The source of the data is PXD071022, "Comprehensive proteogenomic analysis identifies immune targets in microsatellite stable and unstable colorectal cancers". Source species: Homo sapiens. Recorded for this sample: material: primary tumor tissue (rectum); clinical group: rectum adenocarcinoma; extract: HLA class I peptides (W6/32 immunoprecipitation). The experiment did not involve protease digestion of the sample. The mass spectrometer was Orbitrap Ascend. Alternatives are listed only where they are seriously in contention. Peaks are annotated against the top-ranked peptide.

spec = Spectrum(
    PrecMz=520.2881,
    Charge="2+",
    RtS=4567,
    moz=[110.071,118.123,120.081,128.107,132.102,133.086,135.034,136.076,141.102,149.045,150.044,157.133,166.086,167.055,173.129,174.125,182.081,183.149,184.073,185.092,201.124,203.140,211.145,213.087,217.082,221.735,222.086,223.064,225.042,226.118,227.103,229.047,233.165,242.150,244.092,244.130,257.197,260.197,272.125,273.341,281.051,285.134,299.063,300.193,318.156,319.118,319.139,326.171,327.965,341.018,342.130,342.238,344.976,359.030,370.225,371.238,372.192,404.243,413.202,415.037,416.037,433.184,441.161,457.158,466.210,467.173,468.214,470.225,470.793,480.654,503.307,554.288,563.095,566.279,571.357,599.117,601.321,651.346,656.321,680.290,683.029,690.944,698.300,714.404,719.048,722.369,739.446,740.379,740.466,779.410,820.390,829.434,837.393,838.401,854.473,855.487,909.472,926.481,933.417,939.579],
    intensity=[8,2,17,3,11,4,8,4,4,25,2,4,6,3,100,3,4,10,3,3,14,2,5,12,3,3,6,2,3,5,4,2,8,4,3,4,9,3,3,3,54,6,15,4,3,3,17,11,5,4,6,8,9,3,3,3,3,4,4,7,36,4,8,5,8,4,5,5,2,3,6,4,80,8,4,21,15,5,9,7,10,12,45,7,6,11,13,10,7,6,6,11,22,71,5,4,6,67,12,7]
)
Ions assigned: 132.102 y1, 183.149 a2, 211.145 b2, 260.197 y2, 326.171 b3, 601.321 y5, 714.404 y6, 829.434 y7, 926.481 y8
Call: LPDLPEDKL 0.90
PTMs: none
Theoretical neutral mass: 1038.5597 Da
Intensity explained: 13%
Backbone bonds with an ion: 6 of 8
Source protein: Hypoxia up-regulated protein 1 (HYOU1, Q9Y4L1)
Neutral mass: 1038.562 Da